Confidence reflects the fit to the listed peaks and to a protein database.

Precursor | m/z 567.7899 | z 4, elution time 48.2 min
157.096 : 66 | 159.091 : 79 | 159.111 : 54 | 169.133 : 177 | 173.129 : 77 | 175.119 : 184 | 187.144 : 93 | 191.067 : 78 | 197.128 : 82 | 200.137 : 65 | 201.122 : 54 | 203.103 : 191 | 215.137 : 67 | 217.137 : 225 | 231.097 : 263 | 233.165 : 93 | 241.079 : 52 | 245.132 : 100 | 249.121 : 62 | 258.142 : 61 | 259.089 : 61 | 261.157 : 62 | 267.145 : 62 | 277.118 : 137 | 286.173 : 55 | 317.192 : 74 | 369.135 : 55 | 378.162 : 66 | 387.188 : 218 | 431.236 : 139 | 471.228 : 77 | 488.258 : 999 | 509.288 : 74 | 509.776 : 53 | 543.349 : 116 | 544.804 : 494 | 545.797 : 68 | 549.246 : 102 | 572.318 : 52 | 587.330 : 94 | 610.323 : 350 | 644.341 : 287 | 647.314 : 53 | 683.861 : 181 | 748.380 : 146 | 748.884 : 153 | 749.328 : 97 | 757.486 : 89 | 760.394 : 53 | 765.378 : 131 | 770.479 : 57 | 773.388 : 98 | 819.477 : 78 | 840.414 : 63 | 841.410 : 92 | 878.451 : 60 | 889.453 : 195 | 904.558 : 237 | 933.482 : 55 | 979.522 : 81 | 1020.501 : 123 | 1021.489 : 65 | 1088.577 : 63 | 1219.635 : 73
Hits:
1) KPNLHLQWAMFEEGVGNAAR (99%)
Chemical formula: C101H154N30O28S
Calculated mass: 2267.1270 Da
Intensity explained: 48%
Bond coverage: 11 of 19
Source protein: Pre-mRNA-processing factor 39 (PSYICH_LOCUS14912, A0A9P0D548)
Residues: 901-920
Neutral mass: 2267.130 Da
Order not shown by the fragments: K1-W8
Peak assignments:
ion	m/z
internal GV	157.096
Imm-W	159.091
y1	175.119
internal FE-CO	249.121
internal FE	277.118
y3	317.192
y4	431.236
y5-NH3	471.228
y5	488.258
b8^2+	509.288
b9^2+	544.804
y6	587.330
b10^2+	610.323
y7	644.341
b11^2+	683.861
b12^2+	748.380
b12^2+ iso1	748.884
y8	773.388
b14^2+	841.410
b10	1219.635

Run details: Sample origin: Psylliodes chrysocephalus. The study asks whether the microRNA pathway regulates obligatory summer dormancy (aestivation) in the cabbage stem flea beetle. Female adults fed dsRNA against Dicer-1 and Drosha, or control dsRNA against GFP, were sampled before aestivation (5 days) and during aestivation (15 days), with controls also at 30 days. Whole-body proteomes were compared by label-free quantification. The sample: material: whole body, adult females (pool of 4). Proteolysis: trypsin. These are HCD spectra acquired on Q Exactive.